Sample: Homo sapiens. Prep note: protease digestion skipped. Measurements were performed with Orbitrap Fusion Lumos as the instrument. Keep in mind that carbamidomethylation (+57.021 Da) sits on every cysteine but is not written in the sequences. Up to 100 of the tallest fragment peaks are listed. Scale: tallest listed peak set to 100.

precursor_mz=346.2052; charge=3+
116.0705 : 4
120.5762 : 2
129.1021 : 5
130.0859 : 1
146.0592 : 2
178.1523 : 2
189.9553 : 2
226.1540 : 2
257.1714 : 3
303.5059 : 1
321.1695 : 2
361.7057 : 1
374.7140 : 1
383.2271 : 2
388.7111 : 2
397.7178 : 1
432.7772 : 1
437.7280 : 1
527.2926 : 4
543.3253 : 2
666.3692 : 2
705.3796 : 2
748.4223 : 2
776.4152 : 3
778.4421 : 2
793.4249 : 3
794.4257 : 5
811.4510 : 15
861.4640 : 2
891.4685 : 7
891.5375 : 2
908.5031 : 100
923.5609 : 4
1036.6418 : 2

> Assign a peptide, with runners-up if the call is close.
  KPQRPRSAP (prob. 99%)

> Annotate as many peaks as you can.
116.0705 y(1); 527.2926 y(5); 811.4510 y(7); 908.5031 y(8); 303.5059 y(8)+++; 226.1540 b(2); 666.3692 y(6)-NH3; 794.4257 y(7)-NH3; 397.7178 y(7)-NH3++; 891.4685 y(8)-NH3